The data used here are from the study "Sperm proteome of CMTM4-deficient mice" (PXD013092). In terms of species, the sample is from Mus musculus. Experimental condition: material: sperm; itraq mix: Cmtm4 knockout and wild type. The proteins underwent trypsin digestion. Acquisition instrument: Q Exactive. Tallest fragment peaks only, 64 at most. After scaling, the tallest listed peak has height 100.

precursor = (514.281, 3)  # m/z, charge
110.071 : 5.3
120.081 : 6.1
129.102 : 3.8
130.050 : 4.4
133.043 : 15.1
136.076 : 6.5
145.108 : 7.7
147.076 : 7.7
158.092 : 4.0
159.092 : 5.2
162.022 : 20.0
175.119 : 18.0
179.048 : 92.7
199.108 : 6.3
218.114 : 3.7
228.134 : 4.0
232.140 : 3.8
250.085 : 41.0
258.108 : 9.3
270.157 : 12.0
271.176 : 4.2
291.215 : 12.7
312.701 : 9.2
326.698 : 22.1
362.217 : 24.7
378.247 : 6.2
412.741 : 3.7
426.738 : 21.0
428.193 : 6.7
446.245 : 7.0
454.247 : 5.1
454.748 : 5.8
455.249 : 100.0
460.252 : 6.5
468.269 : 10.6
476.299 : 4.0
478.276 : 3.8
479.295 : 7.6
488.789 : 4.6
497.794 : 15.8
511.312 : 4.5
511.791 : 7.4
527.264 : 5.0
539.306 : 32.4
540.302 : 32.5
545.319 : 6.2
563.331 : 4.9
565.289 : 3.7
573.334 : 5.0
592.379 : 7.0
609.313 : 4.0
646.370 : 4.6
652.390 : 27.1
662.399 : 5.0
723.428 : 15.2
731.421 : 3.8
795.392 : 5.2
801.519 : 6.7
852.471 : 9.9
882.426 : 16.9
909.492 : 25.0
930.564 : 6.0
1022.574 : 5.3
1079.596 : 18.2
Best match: [iTRAQ4plex]-VSHALAEGLGVIAC[Carbamidomethyl]
Estimated confidence: 99%
Modifications: an iTRAQ 4-plex tag on the N-terminus and carbamidomethylation on C14
Intensity explained: 67%
Backbone bonds with an ion: 10 of 13
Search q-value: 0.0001
Source protein: Triosephosphate isomerase (Tpi1, P17751)
Location: 114-127
Taxon: Mus musculus
Neutral mass: 1539.821 Da
Termini: one end was not made by the enzyme
Peak identities:
- 110.071: imm H
- 133.043: imm C(cam)
- 145.108: tag ion
- 179.048: y_1
- 228.134: internal-GLG
- 250.085: y_2
- 258.108: internal-AEG
- 270.157: b_4++
- 326.698: b_5++
- 362.217: b_6++
- 426.738: b_7++
- 446.245: b_8-H2O++
- 455.249: b_8++
- 468.269: b_3
- 511.312: a_4
- 511.791: b_9++
- 539.306: b_4
- 540.302: b_10++
- 652.390: b_5
- 723.428: b_6
- 852.471: b_7
- 909.492: b_8
- 1022.574: b_9
- 1079.596: b_10